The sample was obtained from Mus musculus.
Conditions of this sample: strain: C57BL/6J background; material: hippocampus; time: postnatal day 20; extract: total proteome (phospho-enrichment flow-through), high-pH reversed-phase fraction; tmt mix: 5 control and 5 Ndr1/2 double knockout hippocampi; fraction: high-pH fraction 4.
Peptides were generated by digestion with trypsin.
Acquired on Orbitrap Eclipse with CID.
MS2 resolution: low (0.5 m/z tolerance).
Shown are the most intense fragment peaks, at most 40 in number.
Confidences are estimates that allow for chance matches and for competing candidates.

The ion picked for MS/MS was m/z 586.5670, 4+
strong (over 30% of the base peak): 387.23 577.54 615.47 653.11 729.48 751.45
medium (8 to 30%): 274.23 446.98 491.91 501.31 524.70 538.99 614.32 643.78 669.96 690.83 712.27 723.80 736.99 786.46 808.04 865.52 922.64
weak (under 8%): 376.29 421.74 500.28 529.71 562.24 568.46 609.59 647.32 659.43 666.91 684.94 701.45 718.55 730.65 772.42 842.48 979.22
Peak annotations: y(2) +VR 274.23, y(3) +L 387.23, y(4) +L 500.28, y(5) +N 614.32, y(6) +D 729.48, y(7) +I 842.48, y(7) 2+ 421.74, b(9) 2+ 669.96, b(9) 3+ 446.98, b(10) 2+ +Y 751.45, b(10) 3+ 501.31, b(11) 2+ +I 808.04, b(12) 2+ +D 865.52, b(12) 3+ 577.54, b(13) 2+ +N 922.64, b(13) 3+ 615.47, b(14) 2+ +L 979.22, b(14) 3+ 653.11, b(15) 3+ +L 690.83, b(16) 3+ +V 723.80, y(6)-NH3 712.27, b(11) 3+ or b(7)-H2O 2+ 538.99, y(6) M+1 730.65
Putative IDs:
  (tmt)-DTHIRELEDYIDNLLVR (prob. 99%)
PTMs: a TMT 6/10/11-plex tag on the N-terminus
Molecular formula: C100[13C]4H168N27[15N]O33
Calculated monoisotopic mass: 2342.2433 Da
Matched intensity: 81%
Bond coverage: 8 of 16
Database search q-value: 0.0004
From protein: Rab11 family-interacting protein 2 (Rab11fip2, G3XA57)
Location: 471-487
Taxon: Mus musculus
Residues whose order the peaks leave open: D1-D9